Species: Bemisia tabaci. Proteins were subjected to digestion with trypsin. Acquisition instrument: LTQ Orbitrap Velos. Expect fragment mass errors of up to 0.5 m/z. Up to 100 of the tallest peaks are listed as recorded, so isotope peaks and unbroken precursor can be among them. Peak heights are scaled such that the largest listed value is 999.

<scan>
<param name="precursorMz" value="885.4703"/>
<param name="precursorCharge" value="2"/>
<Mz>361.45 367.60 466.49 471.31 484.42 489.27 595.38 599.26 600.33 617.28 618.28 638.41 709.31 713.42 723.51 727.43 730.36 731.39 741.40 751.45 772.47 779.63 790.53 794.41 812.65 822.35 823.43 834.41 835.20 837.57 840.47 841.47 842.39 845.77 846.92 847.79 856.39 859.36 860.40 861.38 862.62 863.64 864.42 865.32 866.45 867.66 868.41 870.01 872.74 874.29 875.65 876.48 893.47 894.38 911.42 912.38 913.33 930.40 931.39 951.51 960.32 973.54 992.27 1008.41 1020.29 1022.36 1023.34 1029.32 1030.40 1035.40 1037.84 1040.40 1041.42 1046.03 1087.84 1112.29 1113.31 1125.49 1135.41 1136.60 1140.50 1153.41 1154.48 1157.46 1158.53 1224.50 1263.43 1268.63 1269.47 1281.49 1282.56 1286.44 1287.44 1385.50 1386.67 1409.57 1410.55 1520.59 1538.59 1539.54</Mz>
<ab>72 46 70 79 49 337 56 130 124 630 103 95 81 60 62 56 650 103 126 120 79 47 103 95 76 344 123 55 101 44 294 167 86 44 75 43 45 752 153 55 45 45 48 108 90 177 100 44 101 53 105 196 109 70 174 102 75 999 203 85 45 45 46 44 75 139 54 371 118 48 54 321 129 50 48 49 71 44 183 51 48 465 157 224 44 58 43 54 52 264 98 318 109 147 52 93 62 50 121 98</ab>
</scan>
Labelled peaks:
  489.27 y4
  617.28 y5
  730.36 y6
  859.36 y7
  930.40 y8
  1029.32 y9
  1157.46 y10
  1286.44 y11
  1385.50 y12
  741.40 b7
  840.47 b8
  911.42 b9
  1040.40 b10
  1153.41 b11
  1281.49 b12
  1409.57 b13
  1538.59 b14
  599.26 y5-H2O
  1140.50 y10-NH3
  1268.63 y11-H2O
  595.38 b6-H2O
  822.35 b8-H2O
  893.47 b9-H2O
  1022.36 b10-H2O
  1135.41 b11-H2O
  1520.59 b14-H2O
  876.48 p-H2O++
  618.28 y5 isotope
  731.39 y6 isotope
  823.43 b8-H2O isotope
  841.47 b8 isotope
  860.40 y7 isotope
  912.38 b9 isotope
  931.39 y8 isotope
  1030.40 y9 isotope
  1041.42 b10 isotope
  1154.48 b11 isotope
  1158.53 y10 isotope
  1282.56 b12 isotope
  1287.44 y11 isotope
  1386.67 y12 isotope
  1410.55 b13 isotope
  1539.54 b14 isotope
Putative peptide: LASIVEQVAELQQEGR
Match confidence: 0.99
Mass error: -3.3 ppm
Backbone bonds with an ion: 11 of 15